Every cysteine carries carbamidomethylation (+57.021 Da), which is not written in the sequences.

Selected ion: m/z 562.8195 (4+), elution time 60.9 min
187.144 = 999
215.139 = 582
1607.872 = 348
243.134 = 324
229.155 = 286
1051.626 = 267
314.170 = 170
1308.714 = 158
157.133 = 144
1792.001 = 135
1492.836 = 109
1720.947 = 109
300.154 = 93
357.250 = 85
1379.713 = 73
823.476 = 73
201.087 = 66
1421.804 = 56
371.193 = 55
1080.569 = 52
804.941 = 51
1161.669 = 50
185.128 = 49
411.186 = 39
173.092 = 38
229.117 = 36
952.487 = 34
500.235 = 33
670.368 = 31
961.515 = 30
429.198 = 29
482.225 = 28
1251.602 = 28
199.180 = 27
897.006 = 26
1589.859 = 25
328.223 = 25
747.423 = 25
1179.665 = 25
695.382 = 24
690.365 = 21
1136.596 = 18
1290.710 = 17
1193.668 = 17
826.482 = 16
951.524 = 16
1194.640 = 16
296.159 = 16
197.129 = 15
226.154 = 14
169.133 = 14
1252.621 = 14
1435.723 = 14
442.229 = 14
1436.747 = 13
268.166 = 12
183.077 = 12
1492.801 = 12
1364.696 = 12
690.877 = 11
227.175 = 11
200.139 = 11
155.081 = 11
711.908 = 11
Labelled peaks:
229.155: y2 +PL
357.250: y3 +K
670.368: y6 +PTD
826.482: y7 +R
1051.626: y9 +PK
1179.665: y10 +Q
1308.714: y11 +E
1421.804: y12 +I
1492.836: y13 +A
1607.872: y14 +D
1720.947: y15 +I
1792.001: y16 +A
215.139: b2 +TL
328.223: b3 +L
711.908: b13++
1161.669: y10-H2O
1290.710: y11-H2O
1589.859: y14-H2O
197.129: b2-H2O
187.144: a2
157.133: int AI-CO
173.092: int EA-CO
183.077: int EA-H2O
185.128: int AI
199.180: int LL-CO
201.087: int EA
226.154: int PK
227.175: int LL
229.117: int ID
243.134: int LE
296.159: int LEA-H2O
300.154: int AID
314.170: int LEA
371.193: int IEQ
429.198: int EAID
442.229: int AIEQ
695.382: int PKRPTD
Sequence: TLLEAIDAIEQPKRPTDKPL
ID confidence: 99%
Modifications: none
Theoretical neutral mass: 2247.2474 Da
Intensity explained: 86%
Bond coverage: 14 of 19
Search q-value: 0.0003
Termini: one end was not made by the enzyme

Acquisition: Sampled organism(s): Sordaria macrospora. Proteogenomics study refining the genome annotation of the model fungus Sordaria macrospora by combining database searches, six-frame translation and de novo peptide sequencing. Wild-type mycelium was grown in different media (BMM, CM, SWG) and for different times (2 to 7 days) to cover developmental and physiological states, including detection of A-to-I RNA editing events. Sample conditions: strain: R19027 (wild type); genotype: wild type; genome: PRJNA391581; material: mycelium; time: 7 days; medium: BMM liquid medium; method: trypsin digestion, pH 8. Cleavage enzyme: trypsin.